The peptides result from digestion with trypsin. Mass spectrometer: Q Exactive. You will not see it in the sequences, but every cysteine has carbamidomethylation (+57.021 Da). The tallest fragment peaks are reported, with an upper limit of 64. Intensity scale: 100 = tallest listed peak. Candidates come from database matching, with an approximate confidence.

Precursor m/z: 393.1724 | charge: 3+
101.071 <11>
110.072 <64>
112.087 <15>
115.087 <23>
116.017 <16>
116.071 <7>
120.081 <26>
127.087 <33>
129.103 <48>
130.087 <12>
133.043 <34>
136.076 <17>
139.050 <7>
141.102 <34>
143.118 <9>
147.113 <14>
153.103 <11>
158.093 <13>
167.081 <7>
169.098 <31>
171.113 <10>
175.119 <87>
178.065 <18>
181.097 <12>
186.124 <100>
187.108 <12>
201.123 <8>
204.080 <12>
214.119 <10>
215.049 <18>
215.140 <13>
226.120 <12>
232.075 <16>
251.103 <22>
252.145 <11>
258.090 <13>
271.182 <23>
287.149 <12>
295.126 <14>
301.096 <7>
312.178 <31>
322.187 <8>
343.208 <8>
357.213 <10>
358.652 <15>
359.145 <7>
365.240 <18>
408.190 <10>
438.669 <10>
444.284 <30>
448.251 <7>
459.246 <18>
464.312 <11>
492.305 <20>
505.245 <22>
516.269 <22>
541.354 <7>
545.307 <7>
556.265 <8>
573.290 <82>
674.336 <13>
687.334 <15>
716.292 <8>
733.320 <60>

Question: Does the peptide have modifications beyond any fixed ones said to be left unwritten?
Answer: No.

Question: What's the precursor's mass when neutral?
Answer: (m/z − 1.00728) × 3 = 1176.495 Da.

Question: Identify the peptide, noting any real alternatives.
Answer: NVACCGGFHR - 0.99

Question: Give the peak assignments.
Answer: [(110.072, "imm H"), (112.087, "imm R-NH3"), (120.081, "imm F"), (133.043, "imm C(cam)"), (143.118, "internal VA-CO"), (158.093, "y1-NH3"), (171.113, "internal VA"), (175.119, "y1"), (186.124, "a2"), (204.080, "internal AC-CO"), (214.119, "b2"), (232.075, "internal AC"), (287.149, "y5²⁺"), (312.178, "y2"), (358.652, "y6-NH3²⁺"), (438.669, "y7-NH3²⁺"), (459.246, "y3"), (516.269, "y4"), (556.265, "y5-NH3"), (573.290, "y5"), (716.292, "y6-NH3"), (733.320, "y6")]